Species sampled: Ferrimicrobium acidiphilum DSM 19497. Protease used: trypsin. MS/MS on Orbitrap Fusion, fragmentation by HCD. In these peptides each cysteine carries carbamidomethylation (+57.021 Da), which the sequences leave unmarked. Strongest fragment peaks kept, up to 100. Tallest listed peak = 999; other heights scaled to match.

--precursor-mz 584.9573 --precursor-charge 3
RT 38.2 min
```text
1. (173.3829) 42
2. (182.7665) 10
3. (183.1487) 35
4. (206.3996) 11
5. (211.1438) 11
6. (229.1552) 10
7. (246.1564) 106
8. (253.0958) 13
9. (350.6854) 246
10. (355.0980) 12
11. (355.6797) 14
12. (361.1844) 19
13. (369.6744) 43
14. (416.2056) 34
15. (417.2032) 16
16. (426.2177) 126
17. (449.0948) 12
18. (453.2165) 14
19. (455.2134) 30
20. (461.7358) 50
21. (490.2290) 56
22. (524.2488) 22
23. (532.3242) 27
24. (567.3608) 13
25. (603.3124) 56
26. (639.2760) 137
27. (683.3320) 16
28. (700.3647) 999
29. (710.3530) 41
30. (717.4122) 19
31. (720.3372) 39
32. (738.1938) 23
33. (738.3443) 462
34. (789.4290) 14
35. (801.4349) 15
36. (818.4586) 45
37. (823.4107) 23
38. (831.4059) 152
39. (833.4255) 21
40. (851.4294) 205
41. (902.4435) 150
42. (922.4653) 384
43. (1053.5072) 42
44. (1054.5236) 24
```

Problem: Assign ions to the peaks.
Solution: 246.1564 [y2], 361.1844 [y3], 490.2290 [y4], 603.3124 [y5], 700.3647 [y6], 350.6854 [y6^2], 831.4059 [y7], 416.2056 [y7^2], 902.4435 [y8], 253.0958 [b2], 524.2488 [b5], 639.2760 [b6], 738.3443 [b7], 369.6744 [b7^2], 851.4294 [b8], 426.2177 [b8^2], 922.4653 [b9], 461.7358 [b9^2], 1053.5072 [b10], 683.3320 [y6-17], 720.3372 [b7-18], 833.4255 [b8-18], 710.3530 [a7], 183.1487 [internal PI-28], 211.1438 [internal PI], 455.2134 [internal PIED]

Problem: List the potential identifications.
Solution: DHSIADVLAMPIEDAR (high)

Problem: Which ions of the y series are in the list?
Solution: y2, y3, y4, y5, y6, y7 and y8.

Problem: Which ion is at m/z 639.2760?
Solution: The ion b6 accounts for m/z 639.2760: the first 6 residues (DHSIAD), charge 1+.

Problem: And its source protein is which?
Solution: UvrABC system protein A (uvrA, A0A0D8FX64), residues 785 to 800.